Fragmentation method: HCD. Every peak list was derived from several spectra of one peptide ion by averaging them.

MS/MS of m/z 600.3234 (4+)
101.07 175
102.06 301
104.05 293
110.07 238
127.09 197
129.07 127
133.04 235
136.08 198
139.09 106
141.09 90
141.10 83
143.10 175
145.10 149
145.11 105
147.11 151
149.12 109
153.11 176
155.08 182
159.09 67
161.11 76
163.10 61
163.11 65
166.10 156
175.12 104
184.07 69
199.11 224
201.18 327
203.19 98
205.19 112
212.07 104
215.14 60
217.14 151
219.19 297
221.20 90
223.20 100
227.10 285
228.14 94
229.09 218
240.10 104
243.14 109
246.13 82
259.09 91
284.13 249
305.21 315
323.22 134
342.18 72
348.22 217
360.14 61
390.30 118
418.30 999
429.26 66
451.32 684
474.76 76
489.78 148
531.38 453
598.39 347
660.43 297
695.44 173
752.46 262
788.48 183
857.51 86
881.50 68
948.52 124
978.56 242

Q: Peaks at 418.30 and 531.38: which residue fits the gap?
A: Gap: 113.08 | Match: leucine or isoleucine (L/I) | Residue mass: 113.08

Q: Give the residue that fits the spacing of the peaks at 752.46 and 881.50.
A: A difference of 129.04 is observed; it matches glutamate (E), residue mass 129.04.

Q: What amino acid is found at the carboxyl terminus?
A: K (lysine).

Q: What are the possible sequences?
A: (itraq8)-ILEQC(cam)LNNMPEGPFK(itraq8)
Confidence: near certain, 99%

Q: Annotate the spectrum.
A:
b1	418.30
y1	451.32
b2	531.38
y2	598.39
tag ion	305.21
immonium E	102.06
b3	660.43
immonium M	104.05
y4	752.46
PEG internal	284.13
y6	978.56
immonium C(cam)	133.04
y3²⁺	348.22
b4	788.48
immonium Q	101.07
y3	695.44
y6²⁺	489.78
b5	948.52
a1	390.30
LNN internal	342.18
y5	881.50
NNM internal	360.14

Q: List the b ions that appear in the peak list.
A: b1, b2, b3, b4 and b5.

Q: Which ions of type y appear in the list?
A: y1, y2, y3, y4, y5 and y6.